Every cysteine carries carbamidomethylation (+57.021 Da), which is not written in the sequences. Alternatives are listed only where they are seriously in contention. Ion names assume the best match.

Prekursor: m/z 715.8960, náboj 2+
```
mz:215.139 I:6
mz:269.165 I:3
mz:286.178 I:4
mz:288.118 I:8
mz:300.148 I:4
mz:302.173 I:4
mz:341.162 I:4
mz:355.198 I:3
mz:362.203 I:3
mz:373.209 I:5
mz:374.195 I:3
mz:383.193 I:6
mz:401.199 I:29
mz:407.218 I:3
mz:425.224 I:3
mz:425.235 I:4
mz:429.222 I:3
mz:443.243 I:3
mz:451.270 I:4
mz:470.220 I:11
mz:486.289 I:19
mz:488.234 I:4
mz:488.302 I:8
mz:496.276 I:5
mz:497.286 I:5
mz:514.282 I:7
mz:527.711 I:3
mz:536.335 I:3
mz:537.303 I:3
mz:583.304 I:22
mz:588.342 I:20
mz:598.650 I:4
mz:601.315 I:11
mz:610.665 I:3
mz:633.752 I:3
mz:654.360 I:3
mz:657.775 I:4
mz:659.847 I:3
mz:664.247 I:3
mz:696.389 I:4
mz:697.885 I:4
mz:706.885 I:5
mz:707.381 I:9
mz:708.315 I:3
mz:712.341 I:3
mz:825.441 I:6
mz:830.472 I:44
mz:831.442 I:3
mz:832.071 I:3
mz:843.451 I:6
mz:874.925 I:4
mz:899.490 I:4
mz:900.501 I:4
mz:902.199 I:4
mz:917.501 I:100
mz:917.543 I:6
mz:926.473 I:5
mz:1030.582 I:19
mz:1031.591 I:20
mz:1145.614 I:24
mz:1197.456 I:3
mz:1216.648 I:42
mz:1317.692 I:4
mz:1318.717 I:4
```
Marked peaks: 588.342: y5; 830.472: y7; 917.501: y8; 1030.582: y9; 1145.614: y10; 1216.648: y11; 1317.692: y12; 215.139: b2; 286.178: b3; 401.199: b4; 514.282: b5; 601.315: b6; 843.451: b8; 899.490: y8-H2O; 383.193: b4-H2O; 496.276: b5-H2O; 583.304: b6-H2O; 696.389: b7-H2O; 825.441: b8-H2O; 926.473: b9-H2O; 373.209: a4; 486.289: a5; 706.885: parent-H2O²⁺; 707.381: parent-NH3²⁺; 288.118: TAD internal; 900.501: y8-H2O iso1; 1031.591: y9 iso1
Sequence: ITADLSIETLQAR
Confidence in the match: firm, 99%
Modified residues: none | Monoisotopic mass: 1429.7777 Da | Mass error: -0.1 ppm | Bonds covered: 7 of 12 | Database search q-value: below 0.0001 | Measured neutral mass: 1429.777 Da

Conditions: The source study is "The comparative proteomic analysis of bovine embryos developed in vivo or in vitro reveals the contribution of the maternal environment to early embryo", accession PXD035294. The material is from Bos taurus. Pools of 4 embryos lysed and digested with trypsin/LysC using the PreOmics iST kit; one embryo equivalent loaded on an Aurora C18 column, 120 min nanoElute gradient, timsTOF Pro PASEF DDA, spectral-count label-free quantification. enzyme=trypsin. Analysis was carried out on timsTOF.